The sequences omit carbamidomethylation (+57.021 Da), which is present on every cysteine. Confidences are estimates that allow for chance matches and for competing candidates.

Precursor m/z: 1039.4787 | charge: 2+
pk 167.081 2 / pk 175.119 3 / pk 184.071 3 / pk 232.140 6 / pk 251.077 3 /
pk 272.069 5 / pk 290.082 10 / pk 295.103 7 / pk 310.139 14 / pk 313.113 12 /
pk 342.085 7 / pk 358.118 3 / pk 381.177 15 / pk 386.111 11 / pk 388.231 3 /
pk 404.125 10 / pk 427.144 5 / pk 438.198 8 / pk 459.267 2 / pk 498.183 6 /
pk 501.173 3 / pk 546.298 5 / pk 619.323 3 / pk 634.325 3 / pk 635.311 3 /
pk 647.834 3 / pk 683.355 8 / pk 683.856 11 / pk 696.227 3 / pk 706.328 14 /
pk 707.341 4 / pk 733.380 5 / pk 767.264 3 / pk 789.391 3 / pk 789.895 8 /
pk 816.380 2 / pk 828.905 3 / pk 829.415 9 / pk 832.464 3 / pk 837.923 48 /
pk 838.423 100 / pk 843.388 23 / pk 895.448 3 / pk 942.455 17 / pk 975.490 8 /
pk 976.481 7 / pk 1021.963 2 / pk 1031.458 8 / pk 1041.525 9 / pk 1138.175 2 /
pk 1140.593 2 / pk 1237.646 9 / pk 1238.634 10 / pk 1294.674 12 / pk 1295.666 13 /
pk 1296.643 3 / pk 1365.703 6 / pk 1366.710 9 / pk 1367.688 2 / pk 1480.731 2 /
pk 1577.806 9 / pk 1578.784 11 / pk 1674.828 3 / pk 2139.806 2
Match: (fo)-TCNPPDAGPVVVHCSAGVGR [likely]; or T(fo)CNPPDAGPVVVHCSAGVGR [long shot]
Positional isomers that this scan does not fully resolve.
Identified fragments (top candidate): 175.119 [y1], 232.140 [y2], 388.231 [y4], 459.267 [y5], 546.298 [y6], 706.328 [y7], 843.388 [y8], 942.455 [y9], 1041.525 [y10], 1140.593 [y11], 1237.646 [y12], 619.323 [y12^2+], 1294.674 [y13], 647.834 [y13^2+], 1365.703 [y14], 683.355 [y14^2+], 1480.731 [y15], 789.391 [y16^2+], 1674.828 [y17], 837.923 [y17^2+], 290.082 [b2], 404.125 [b3], 501.173 [b4], 829.415 [y17-17^2+], 272.069 [b2-18], 386.111 [b3-18], 696.227 [b6-17], 767.264 [b7-17], 310.139 [internal PPD], 381.177 [internal PPDA], 438.198 [internal PPDAG], 683.856 [y14^2+ iso1], 1366.710 [y14 iso1]

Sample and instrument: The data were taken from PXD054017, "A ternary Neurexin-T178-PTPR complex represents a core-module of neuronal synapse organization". Organisms in this study: Mus musculus and Rattus norvegicus. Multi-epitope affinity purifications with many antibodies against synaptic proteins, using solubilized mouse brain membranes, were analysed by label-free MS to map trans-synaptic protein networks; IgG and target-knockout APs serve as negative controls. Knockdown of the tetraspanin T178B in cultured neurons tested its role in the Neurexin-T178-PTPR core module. Enzyme: trypsin.